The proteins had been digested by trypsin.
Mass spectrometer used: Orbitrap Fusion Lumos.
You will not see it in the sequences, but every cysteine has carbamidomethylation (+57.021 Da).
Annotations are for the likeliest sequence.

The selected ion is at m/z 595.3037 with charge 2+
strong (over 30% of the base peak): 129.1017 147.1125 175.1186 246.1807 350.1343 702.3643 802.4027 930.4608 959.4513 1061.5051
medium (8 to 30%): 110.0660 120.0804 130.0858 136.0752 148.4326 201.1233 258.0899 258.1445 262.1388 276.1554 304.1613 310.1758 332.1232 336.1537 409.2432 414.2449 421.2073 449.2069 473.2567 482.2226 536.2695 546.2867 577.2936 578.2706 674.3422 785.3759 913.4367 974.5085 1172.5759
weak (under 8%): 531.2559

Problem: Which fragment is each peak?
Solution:
  175.12 y1 +R
  304.16 y2 +E
  546.29 y4 +LE
  674.34 y5 +Q
  802.40 y6 +Q
  930.46 y7 +Q
  1061.51 y8 +M
  531.26 y8++
  785.38 y6-NH3
  913.44 y7-NH3

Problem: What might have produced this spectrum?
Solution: KMQQQLEER (0.99)

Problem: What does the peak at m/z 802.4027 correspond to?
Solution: m/z 802.4027 represents y6, namely the last 6 residues (QQLEER), charge 1+.

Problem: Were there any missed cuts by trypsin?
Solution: After K1; 1 in total.

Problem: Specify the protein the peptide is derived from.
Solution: MICOS complex subunit MIC60 (g.31312, A0A1B6F4T9, Cuerna arida), residues 368 to 376; the same sequence is also encoded elsewhere (other genes: 1).